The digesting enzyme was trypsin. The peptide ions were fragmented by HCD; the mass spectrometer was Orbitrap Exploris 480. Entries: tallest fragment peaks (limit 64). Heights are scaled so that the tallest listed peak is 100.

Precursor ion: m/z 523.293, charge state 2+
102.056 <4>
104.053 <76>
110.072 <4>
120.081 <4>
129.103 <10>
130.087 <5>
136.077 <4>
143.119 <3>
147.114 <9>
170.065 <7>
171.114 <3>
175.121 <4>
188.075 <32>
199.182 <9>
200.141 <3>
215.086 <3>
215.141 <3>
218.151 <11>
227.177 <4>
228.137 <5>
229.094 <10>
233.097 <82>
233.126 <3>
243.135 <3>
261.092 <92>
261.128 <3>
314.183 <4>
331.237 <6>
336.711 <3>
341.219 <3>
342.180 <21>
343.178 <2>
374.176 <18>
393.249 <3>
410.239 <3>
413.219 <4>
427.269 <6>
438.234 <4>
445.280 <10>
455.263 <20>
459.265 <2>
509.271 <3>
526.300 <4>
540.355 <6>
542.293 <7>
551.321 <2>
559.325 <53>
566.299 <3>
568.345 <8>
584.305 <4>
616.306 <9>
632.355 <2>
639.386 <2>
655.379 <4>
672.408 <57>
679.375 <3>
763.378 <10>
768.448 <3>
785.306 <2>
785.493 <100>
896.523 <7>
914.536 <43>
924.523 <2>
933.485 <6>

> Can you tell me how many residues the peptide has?
Length: 9 residues.

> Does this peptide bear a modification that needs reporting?
Negative.

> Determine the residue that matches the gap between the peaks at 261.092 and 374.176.
Between the peaks lies a gap of 113.084, matching leucine or isoleucine (L/I), for which the residue mass is 113.084.

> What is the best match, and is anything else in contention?
#1 MELINNIAK: almost certain, 99%

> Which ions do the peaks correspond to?
785.49  y7+
261.09  b2+
233.10  a2+
104.05  immonium M
672.41  y6+
559.33  y5+
914.54  y8+
342.18  internal INN
455.26  internal LINN
374.18  b3+
218.15  y2+
129.10  y1-H2O+
229.09  internal NN
445.28  y4+
199.18  internal LI-CO
147.11  y1+
896.52  y8-H2O+
542.29  y5-NH3+
331.24  y3+
427.27  y4-H2O+
228.14  internal IN
130.09  y1-NH3+
227.18  internal LI
102.06  immonium E
413.22  internal NNIA
655.38  y6-NH3+
341.22  internal LIN
336.71  y6++
243.14  internal EL
200.14  y2-H2O+
215.14  internal EL-CO
393.25  y7++

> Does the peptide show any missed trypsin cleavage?
Count: 0.

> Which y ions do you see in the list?
y1, y2, y3, y4, y5, y6, y7 and y8.

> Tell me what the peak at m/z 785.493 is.
m/z 785.493 is assigned as y7+, that is, the last 7 residues (LINNIAK), charge 1+.